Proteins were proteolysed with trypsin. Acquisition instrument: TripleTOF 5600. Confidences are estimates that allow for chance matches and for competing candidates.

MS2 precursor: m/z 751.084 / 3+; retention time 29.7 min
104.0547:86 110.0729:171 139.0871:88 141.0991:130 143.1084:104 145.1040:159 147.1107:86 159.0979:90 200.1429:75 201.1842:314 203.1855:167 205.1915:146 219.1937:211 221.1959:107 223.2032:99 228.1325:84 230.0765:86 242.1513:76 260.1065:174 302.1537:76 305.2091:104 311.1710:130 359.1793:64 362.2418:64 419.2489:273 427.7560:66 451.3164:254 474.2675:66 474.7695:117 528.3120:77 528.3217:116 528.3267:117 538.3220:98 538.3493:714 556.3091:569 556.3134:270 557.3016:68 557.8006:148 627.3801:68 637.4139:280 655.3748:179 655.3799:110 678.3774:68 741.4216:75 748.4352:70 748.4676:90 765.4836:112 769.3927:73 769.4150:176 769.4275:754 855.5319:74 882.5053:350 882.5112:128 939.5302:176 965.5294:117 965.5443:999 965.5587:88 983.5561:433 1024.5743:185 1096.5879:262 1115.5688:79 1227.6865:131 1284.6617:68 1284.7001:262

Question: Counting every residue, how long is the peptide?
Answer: 16 residues in total.

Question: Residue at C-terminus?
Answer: Lysine, written K.

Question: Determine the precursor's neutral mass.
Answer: Evaluating 3 × (m/z − 1.00728) gives 2250.230 Da.

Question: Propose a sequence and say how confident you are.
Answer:
#1 [+304.2054]-GGHVNLTMLGAMQVSK[+304.2054] | 99%

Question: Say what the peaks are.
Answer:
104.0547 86 immonium M
110.0729 171 immonium H
139.0871 88 unassigned
141.0991 130 unassigned
143.1084 104 unassigned
145.1040 159 unassigned
147.1107 86 unassigned
159.0979 90 unassigned
200.1429 75 unassigned
201.1842 314 unassigned
203.1855 167 unassigned
205.1915 146 unassigned
219.1937 211 unassigned
221.1959 107 unassigned
223.2032 99 unassigned
228.1325 84 internal-NL
230.0765 86 unassigned
242.1513 76 internal-LGA
260.1065 174 internal-MQ
302.1537 76 internal-MLG
305.2091 104 unassigned
311.1710 130 unassigned
359.1793 64 unassigned
362.2418 64 unassigned
419.2489 273 b2
427.7560 66 unassigned
451.3164 254 y1
474.2675 66 unassigned
474.7695 117 unassigned
528.3120 77 unassigned
528.3217 116 a3
528.3267 117 unassigned
538.3220 98 unassigned
538.3493 714 y2
556.3091 569 unassigned
556.3134 270 b3
557.3016 68 unassigned
557.8006 148 b8(2+)
627.3801 68 unassigned
637.4139 280 y3
655.3748 179 unassigned
655.3799 110 b4
678.3774 68 b11(2+)
741.4216 75 unassigned
748.4352 70 unassigned
748.4676 90 unassigned
765.4836 112 y4
769.3927 73 unassigned
769.4150 176 unassigned
769.4275 754 b5
855.5319 74 unassigned
882.5053 350 unassigned
882.5112 128 b6
939.5302 176 unassigned
965.5294 117 unassigned
965.5443 999 b7-H2O
965.5587 88 unassigned
983.5561 433 b7
1024.5743 185 y7
1096.5879 262 b8-H2O
1115.5688 79 unassigned
1227.6865 131 b9
1284.6617 68 unassigned
1284.7001 262 b10

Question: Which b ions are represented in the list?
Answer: b2, b3, b4, b5, b6, b7, b8, b9, b10 and b11.